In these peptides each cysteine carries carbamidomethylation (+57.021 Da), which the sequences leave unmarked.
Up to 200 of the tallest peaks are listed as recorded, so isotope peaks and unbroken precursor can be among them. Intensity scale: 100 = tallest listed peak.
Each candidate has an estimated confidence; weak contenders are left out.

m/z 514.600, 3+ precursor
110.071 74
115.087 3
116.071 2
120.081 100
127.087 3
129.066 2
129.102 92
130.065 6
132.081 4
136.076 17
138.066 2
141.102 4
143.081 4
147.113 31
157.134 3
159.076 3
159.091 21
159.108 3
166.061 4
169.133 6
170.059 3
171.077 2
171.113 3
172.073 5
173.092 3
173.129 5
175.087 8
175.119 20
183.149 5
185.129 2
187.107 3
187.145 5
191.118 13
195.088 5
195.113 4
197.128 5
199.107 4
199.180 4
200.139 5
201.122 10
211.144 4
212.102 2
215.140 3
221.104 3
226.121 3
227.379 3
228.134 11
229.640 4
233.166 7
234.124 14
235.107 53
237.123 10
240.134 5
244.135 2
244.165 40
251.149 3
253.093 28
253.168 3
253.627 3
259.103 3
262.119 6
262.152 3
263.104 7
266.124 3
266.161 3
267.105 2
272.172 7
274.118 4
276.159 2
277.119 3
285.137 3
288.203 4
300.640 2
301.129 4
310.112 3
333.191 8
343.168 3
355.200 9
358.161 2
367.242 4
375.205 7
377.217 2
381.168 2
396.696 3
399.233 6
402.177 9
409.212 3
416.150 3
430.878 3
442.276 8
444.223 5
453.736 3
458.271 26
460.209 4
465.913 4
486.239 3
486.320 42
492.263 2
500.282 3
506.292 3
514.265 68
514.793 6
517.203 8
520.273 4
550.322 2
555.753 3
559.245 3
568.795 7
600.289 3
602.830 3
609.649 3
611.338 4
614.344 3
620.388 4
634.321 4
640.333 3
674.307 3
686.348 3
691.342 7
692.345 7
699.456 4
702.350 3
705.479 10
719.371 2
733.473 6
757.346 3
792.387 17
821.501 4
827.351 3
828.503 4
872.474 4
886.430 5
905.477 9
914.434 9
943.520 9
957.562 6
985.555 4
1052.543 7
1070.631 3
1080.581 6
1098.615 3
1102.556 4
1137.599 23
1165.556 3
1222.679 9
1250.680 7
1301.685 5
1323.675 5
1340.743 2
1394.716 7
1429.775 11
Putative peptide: FAWGHDELKPVSR, probability 99%
PTMs: none | Chemical formula: C71H104N20O19 | Intensity explained: 26% | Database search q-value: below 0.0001 | Species: Homo sapiens | Order not fixed by the main ion series: L8-K9, P10-V11
Peak labels: 110.071 (immonium H), 120.081 (immonium F), 159.091 (immonium W), 175.119 (y1), 191.118 (a2), 229.640 (y4(2+)), 262.152 (y2), 310.112 (internal-GHD), 358.161 (internal-DEL), 381.168 (internal-WGH), 458.271 (y4), 699.456 (y6), 828.503 (y7), 943.520 (y8), 1080.581 (y9), 1137.599 (y10), 1323.675 (y11), 1394.716 (y12)

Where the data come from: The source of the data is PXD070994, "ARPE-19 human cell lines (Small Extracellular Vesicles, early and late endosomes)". organism=Homo sapiens. Cleaved with trypsin. MS/MS acquired on Q Exactive HF.